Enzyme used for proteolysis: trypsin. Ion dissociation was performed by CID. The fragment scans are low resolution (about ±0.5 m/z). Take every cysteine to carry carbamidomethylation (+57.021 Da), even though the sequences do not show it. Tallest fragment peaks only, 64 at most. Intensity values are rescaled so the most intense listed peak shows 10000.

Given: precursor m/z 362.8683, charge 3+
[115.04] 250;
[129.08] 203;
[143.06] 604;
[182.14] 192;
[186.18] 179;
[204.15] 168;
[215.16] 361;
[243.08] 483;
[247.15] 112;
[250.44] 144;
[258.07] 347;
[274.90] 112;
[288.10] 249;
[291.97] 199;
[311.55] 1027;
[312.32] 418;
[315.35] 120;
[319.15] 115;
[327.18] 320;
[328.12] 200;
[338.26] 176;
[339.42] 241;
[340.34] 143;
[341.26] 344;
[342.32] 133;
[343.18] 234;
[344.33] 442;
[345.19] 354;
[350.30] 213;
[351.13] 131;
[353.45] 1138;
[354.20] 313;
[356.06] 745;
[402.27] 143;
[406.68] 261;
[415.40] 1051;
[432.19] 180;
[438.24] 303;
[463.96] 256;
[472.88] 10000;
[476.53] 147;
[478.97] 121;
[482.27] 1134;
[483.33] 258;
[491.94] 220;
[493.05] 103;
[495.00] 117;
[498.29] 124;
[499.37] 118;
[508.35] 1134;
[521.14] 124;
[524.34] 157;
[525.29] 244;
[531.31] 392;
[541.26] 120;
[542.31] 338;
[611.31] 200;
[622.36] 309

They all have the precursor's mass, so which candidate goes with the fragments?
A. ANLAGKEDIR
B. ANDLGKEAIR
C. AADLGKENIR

(C)

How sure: firm
Peak assignments:
- 472.88: y8++
- 508.35: y9++
- 415.40: y7++
- 143.06: b2
- 531.31: y4
- 258.07: b3
- 115.04: a2
- 288.10: y2